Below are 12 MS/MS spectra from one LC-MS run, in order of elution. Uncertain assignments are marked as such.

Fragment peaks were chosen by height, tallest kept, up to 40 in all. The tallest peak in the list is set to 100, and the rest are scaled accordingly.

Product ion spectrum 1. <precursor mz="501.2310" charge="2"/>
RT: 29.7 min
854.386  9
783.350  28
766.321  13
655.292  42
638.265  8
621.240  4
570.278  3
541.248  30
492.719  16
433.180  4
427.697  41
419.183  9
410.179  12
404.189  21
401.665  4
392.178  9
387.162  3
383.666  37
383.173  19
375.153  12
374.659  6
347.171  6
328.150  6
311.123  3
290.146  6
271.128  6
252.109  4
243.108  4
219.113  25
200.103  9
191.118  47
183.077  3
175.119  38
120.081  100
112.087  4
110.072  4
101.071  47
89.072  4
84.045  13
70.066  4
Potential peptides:
1. FAQNHNDR | firm, 99%
Mods: none
Monoisotopic mass: 1000.4475 Da
Cleavages seen: 7 of 7
Neutral mass: 1000.447 Da
Assigned peaks:
854.386  9 (y7)
783.350  28 (y6)
766.321  13 (y6-NH3)
655.292  42 (y5)
638.265  8 (y5-NH3)
621.240  4 (?)
570.278  3 (?)
541.248  30 (y4)
492.719  16 (precursor-NH3^2+)
433.180  4 (?)
427.697  41 (y7^2+)
419.183  9 (y7-NH3^2+)
410.179  12 (?)
404.189  21 (y3)
401.665  4 (?)
392.178  9 (y6^2+)
387.162  3 (y3-NH3)
383.666  37 (y6-NH3^2+)
383.173  19 (y6-H2O^2+)
375.153  12 (?)
374.659  6 (?)
347.171  6 (b3)
328.150  6 (y5^2+)
311.123  3 (?)
290.146  6 (y2)
271.128  6 (y4^2+)
252.109  4 (internal NH)
243.108  4 (internal QN)
219.113  25 (b2)
200.103  9 (internal AQ)
191.118  47 (a2)
183.077  3 (?)
175.119  38 (y1)
120.081  100 (imm F)
112.087  4 (imm R-NH3)
110.072  4 (imm H)
101.071  47 (imm Q)
89.072  4 (?)
84.045  13 (imm Q-NH3)
70.066  4 (?)

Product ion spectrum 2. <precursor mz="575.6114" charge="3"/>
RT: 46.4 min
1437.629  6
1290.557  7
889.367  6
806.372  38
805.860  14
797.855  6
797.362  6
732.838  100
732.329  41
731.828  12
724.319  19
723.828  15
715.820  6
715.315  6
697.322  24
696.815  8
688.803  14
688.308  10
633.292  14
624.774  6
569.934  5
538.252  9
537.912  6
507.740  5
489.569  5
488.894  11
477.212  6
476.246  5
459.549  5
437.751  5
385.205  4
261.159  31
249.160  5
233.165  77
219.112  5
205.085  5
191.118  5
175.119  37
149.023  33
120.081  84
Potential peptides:
1. LFAQNHNDRH[+15.9949]SVDR | tentative, 40%
2. LFAQNH[+15.9949]NDRHSVDR | speculative, 20%
Positional isomers that this scan does not fully resolve.
Neutral mass: 1723.812 Da
Assigned peaks, taking the likeliest candidate:
1437.629  6 (?)
1290.557  7 (?)
889.367  6 (?)
806.372  38 (y13^2+)
805.860  14 (?)
797.855  6 (y13-NH3^2+)
797.362  6 (y13-H2O^2+)
732.838  100 (y12^2+)
732.329  41 (?)
731.828  12 (?)
724.319  19 (y12-NH3^2+)
723.828  15 (y12-H2O^2+)
715.820  6 (?)
715.315  6 (?)
697.322  24 (y11^2+)
696.815  8 (?)
688.803  14 (y11-NH3^2+)
688.308  10 (y11-H2O^2+)
633.292  14 (y10^2+)
624.774  6 (y10-NH3^2+)
569.934  5 (precursor-NH3^3+)
538.252  9 (?)
537.912  6 (?)
507.740  5 (y8^2+)
489.569  5 (?)
488.894  11 (y12^3+)
477.212  6 (?)
476.246  5 (y4)
459.549  5 (?)
437.751  5 (?)
385.205  4 (?)
261.159  31 (b2)
249.160  5 (?)
233.165  77 (a2)
219.112  5 (internal FA)
205.085  5 (?)
191.118  5 (internal FA-CO)
175.119  37 (y1)
149.023  33 (?)
120.081  84 (imm F)

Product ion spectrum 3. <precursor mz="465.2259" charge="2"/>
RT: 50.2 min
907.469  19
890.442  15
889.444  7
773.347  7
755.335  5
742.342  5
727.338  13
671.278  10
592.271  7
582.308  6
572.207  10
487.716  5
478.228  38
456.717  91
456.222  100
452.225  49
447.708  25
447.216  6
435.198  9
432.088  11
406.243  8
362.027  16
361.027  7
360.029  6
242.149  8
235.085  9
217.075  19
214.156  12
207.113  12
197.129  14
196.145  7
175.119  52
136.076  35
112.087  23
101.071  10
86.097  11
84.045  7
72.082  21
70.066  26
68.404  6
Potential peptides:
1. QLVDNYR and a sodium ion in place of a proton (+21.982 Da), position not fixed by the fragments | good, 85%
Neutral mass: 928.437 Da
Assigned peaks:
907.469  19 (?)
890.442  15 (?)
889.444  7 (?)
773.347  7 (?)
755.335  5 (b6)
742.342  5 (?)
727.338  13 (a6)
671.278  10 (y5-NH3)
592.271  7 (b5)
582.308  6 (?)
572.207  10 (y4-NH3)
487.716  5 (?)
478.228  38 (b4)
456.717  91 (precursor-NH3^2+)
456.222  100 (precursor-H2O^2+)
452.225  49 (y3)
447.708  25 (?)
447.216  6 (?)
435.198  9 (y3-NH3)
432.088  11 (?)
406.243  8 (?)
362.027  16 (?)
361.027  7 (?)
360.029  6 (?)
242.149  8 (b2)
235.085  9 (?)
217.075  19 (?)
214.156  12 (a2)
207.113  12 (?)
197.129  14 (?)
196.145  7 (?)
175.119  52 (y1)
136.076  35 (imm Y)
112.087  23 (imm R-NH3)
101.071  10 (a1)
86.097  11 (imm L/I)
84.045  7 (imm Q-NH3)
72.082  21 (imm V)
70.066  26 (?)
68.404  6 (?)

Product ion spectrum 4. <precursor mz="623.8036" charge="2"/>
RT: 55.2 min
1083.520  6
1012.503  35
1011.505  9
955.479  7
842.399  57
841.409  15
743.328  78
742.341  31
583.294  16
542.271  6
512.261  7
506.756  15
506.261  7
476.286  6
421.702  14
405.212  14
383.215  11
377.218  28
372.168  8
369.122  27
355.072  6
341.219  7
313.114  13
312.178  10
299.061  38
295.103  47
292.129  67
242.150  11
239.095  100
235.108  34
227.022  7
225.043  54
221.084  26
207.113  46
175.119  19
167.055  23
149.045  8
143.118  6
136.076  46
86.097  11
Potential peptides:
1. YAGLVC[+57.0215]AQ[+0.9840]AHR | firm, 99%
Mods: carbamidomethylation on C6 and deamidation on Q8
Monoisotopic mass: 1245.5924 Da
Cleavages seen: 10 of 10
Neutral mass: 1245.593 Da
Assigned peaks:
1083.520  6 (y10)
1012.503  35 (y9)
1011.505  9 (?)
955.479  7 (y8)
842.399  57 (y7)
841.409  15 (?)
743.328  78 (y6)
742.341  31 (?)
583.294  16 (y5)
542.271  6 (y10^2+)
512.261  7 (y4)
506.756  15 (y9^2+)
506.261  7 (?)
476.286  6 (?)
421.702  14 (y7^2+)
405.212  14 (b4)
383.215  11 (y3)
377.218  28 (a4)
372.168  8 (y6^2+)
369.122  27 (?)
355.072  6 (?)
341.219  7 (internal AGLV)
313.114  13 (?)
312.178  10 (y2)
299.061  38 (?)
295.103  47 (?)
292.129  67 (b3)
242.150  11 (internal AGL)
239.095  100 (?)
235.108  34 (b2)
227.022  7 (?)
225.043  54 (?)
221.084  26 (?)
207.113  46 (a2)
175.119  19 (y1)
167.055  23 (?)
149.045  8 (?)
143.118  6 (?)
136.076  46 (imm Y)
86.097  11 (imm L/I)

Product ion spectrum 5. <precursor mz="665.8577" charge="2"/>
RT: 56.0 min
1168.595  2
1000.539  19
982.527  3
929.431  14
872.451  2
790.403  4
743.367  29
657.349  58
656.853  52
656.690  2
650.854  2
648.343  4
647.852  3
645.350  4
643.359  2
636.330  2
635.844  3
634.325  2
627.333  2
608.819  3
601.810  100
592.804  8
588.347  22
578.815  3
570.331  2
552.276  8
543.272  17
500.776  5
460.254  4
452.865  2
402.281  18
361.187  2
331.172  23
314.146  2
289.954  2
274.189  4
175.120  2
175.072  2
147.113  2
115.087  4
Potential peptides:
1. SSRPLSDADRVK | firm, 99%
Mods: none
Monoisotopic mass: 1329.7001 Da
Cleavages seen: 7 of 11
Neutral mass: 1329.701 Da
Assigned peaks:
1168.595  2 (?)
1000.539  19 (y9)
982.527  3 (y9-H2O)
929.431  14 (b9)
872.451  2 (?)
790.403  4 (y7)
743.367  29 (b7)
657.349  58 (precursor-NH3^2+)
656.853  52 (precursor-H2O^2+)
656.690  2 (?)
650.854  2 (?)
648.343  4 (?)
647.852  3 (?)
645.350  4 (?)
643.359  2 (?)
636.330  2 (?)
635.844  3 (?)
634.325  2 (?)
627.333  2 (?)
608.819  3 (?)
601.810  100 (?)
592.804  8 (b11^2+)
588.347  22 (y5)
578.815  3 (?)
570.331  2 (y5-H2O)
552.276  8 (?)
543.272  17 (b10^2+)
500.776  5 (y9^2+)
460.254  4 (?)
452.865  2 (?)
402.281  18 (y3)
361.187  2 (?)
331.172  23 (b3)
314.146  2 (b3-NH3)
289.954  2 (?)
274.189  4 (?)
175.120  2 (?)
175.072  2 (b2)
147.113  2 (y1)
115.087  4 (?)

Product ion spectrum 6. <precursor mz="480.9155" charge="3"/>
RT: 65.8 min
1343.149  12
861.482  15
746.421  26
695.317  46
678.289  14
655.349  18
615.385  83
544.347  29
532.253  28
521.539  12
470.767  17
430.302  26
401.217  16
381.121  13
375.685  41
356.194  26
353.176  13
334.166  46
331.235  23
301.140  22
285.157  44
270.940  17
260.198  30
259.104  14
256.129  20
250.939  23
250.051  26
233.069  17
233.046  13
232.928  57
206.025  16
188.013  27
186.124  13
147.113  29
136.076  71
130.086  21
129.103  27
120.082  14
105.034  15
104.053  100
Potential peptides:
1. MSK[+57.0215]QYMANVALK | fair, 70%
Neutral mass: 1439.725 Da
Assigned peaks:
1343.149  12 (?)
861.482  15 (?)
746.421  26 (y7)
695.317  46 (b5)
678.289  14 (b5-NH3)
655.349  18 (y11^2+)
615.385  83 (y6)
544.347  29 (y5)
532.253  28 (b4)
521.539  12 (?)
470.767  17 (?)
430.302  26 (y4)
401.217  16 (internal SK[+57.0215]Q)
381.121  13 (?)
375.685  41 (?)
356.194  26 (internal ANVA)
353.176  13 (?)
334.166  46 (?)
331.235  23 (y3)
301.140  22 (?)
285.157  44 (internal ANV)
270.940  17 (?)
260.198  30 (y2)
259.104  14 (?)
256.129  20 (?)
250.939  23 (?)
250.051  26 (?)
233.069  17 (?)
233.046  13 (?)
232.928  57 (?)
206.025  16 (?)
188.013  27 (?)
186.124  13 (?)
147.113  29 (y1)
136.076  71 (imm Y)
130.086  21 (y1-NH3)
129.103  27 (y1-H2O)
120.082  14 (?)
105.034  15 (?)
104.053  100 (imm M)

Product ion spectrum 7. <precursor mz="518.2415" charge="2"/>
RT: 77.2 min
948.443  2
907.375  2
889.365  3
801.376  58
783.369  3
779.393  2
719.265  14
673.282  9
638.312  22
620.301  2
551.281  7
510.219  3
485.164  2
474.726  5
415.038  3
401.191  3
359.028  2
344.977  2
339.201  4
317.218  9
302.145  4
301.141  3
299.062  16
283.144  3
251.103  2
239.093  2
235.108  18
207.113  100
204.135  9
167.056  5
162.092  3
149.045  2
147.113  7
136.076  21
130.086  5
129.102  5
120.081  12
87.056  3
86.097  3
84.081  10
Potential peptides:
1. SFYSPDIGK, carrying a sodium ion in place of a proton (+21.982 Da) at an undetermined site | good, 90%
Neutral mass: 1034.468 Da
Assigned peaks:
948.443  2 (y8)
907.375  2 (?)
889.365  3 (b8)
801.376  58 (y7)
783.369  3 (y7-H2O)
779.393  2 (?)
719.265  14 (b6)
673.282  9 (?)
638.312  22 (y6)
620.301  2 (y6-H2O)
551.281  7 (y5)
510.219  3 (?)
485.164  2 (internal YSPD[+21.9819])
474.726  5 (y8^2+)
415.038  3 (?)
401.191  3 (y7^2+)
359.028  2 (?)
344.977  2 (?)
339.201  4 (?)
317.218  9 (y3)
302.145  4 (?)
301.141  3 (?)
299.062  16 (?)
283.144  3 (?)
251.103  2 (internal YS)
239.093  2 (?)
235.108  18 (b2)
207.113  100 (a2)
204.135  9 (y2)
167.056  5 (?)
162.092  3 (?)
149.045  2 (?)
147.113  7 (y1)
136.076  21 (imm Y)
130.086  5 (y1-NH3)
129.102  5 (y1-H2O)
120.081  12 (imm F)
87.056  3 (?)
86.097  3 (imm L/I)
84.081  10 (imm K-NH3)

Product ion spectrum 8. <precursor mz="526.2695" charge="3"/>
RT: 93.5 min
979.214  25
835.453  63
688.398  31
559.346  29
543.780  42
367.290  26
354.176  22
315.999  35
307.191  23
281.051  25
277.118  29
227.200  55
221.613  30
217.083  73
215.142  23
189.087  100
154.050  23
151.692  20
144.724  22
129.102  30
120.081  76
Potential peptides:
1. FERGEKITHSEDK picked at isotope +1 | speculative, 30%
Neutral mass: 1575.787 Da (M+1 peak)
Assigned peaks:
979.214  25 (?)
835.453  63 (?)
688.398  31 (?)
559.346  29 (?)
543.780  42 (y9^2+)
367.290  26 (?)
354.176  22 (?)
315.999  35 (?)
307.191  23 (?)
281.051  25 (?)
277.118  29 (b2)
227.200  55 (?)
221.613  30 (?)
217.083  73 (?)
215.142  23 (?)
189.087  100 (?)
154.050  23 (?)
151.692  20 (?)
144.724  22 (?)
129.102  30 (y1-H2O)
120.081  76 (imm F)

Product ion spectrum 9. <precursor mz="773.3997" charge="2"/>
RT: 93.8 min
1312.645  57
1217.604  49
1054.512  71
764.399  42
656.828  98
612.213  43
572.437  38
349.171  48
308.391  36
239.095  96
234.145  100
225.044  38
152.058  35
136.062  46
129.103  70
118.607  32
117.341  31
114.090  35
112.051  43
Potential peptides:
1. KSLYTAGPLPFDSK plus a sodium ion in place of a proton (+21.982 Da), site not determined | tentative, 40%
Neutral mass: 1544.785 Da
Assigned peaks:
1312.645  57 (b12)
1217.604  49 (?)
1054.512  71 (y10)
764.399  42 (precursor-H2O^2+)
656.828  98 (b12^2+)
612.213  43 (?)
572.437  38 (?)
349.171  48 (?)
308.391  36 (?)
239.095  96 (?)
234.145  100 (y2)
225.044  38 (?)
152.058  35 (?)
136.062  46 (?)
129.103  70 (y1-H2O)
118.607  32 (?)
117.341  31 (?)
114.090  35 (?)
112.051  43 (?)

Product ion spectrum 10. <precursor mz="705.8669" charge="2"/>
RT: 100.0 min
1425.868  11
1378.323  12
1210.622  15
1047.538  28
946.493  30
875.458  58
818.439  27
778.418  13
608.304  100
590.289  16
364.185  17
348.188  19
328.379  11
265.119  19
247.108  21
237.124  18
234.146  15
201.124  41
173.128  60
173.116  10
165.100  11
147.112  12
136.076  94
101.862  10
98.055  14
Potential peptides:
1. SLYTAGPLP[+15.9949]FNSK | fair, 75%
Neutral mass: 1409.719 Da
Assigned peaks:
1425.868  11 (?)
1378.323  12 (?)
1210.622  15 (y11)
1047.538  28 (y10)
946.493  30 (y9)
875.458  58 (y8)
818.439  27 (y7)
778.418  13 (?)
608.304  100 (y5)
590.289  16 (y5-H2O)
364.185  17 (b3)
348.188  19 (y3)
328.379  11 (?)
265.119  19 (internal YT)
247.108  21 (internal YT-H2O)
237.124  18 (internal YT-CO)
234.146  15 (y2)
201.124  41 (b2)
173.128  60 (a2)
173.116  10 (?)
165.100  11 (?)
147.112  12 (y1)
136.076  94 (imm Y)
101.862  10 (?)
98.055  14 (?)

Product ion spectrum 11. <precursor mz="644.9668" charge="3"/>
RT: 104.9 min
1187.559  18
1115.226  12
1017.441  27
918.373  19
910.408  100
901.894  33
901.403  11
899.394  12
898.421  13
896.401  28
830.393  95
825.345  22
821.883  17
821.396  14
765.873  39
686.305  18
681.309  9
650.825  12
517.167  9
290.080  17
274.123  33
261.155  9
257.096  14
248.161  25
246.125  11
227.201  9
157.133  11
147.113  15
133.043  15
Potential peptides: unidentified
Neutral mass: 1931.879 Da

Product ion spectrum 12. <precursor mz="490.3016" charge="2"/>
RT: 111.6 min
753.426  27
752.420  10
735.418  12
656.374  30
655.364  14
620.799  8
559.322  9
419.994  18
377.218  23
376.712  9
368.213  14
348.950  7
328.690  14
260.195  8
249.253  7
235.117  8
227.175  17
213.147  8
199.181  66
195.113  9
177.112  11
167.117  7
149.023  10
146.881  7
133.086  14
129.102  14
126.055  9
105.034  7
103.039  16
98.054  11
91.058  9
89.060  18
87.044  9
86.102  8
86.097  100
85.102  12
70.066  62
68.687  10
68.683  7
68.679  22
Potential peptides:
1. ILPPPW[+15.9949]LK | tentative, 40%
2. ILPPP[+15.9949]WLK | speculative, 20%
Positional isomers that this scan does not fully resolve.
Neutral mass: 978.589 Da
Assigned peaks, taking the likeliest candidate:
753.426  27 (y6)
752.420  10 (?)
735.418  12 (?)
656.374  30 (y5)
655.364  14 (?)
620.799  8 (?)
559.322  9 (y4)
419.994  18 (?)
377.218  23 (y6^2+)
376.712  9 (?)
368.213  14 (?)
348.950  7 (?)
328.690  14 (y5^2+)
260.195  8 (y2)
249.253  7 (?)
235.117  8 (?)
227.175  17 (b2)
213.147  8 (?)
199.181  66 (a2)
195.113  9 (internal PP)
177.112  11 (?)
167.117  7 (internal PP-CO)
149.023  10 (?)
146.881  7 (?)
133.086  14 (?)
129.102  14 (y1-H2O)
126.055  9 (?)
105.034  7 (?)
103.039  16 (?)
98.054  11 (?)
91.058  9 (?)
89.060  18 (?)
87.044  9 (?)
86.102  8 (?)
86.097  100 (imm L/I)
85.102  12 (?)
70.066  62 (imm P)
68.687  10 (?)
68.683  7 (?)
68.679  22 (?)

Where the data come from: The sample was prepared from Arabidopsis thaliana. SDS-PAGE band excised, reduced (DTT), alkylated (iodoacetamide), in-gel trypsin digest; nanoLC C18 (Easy-nLC 1000) coupled to Q Exactive Plus, positive mode, DDA top10 HCD. Experimental condition: extract: in-gel trypsin digest. Proteolytic enzyme: trypsin.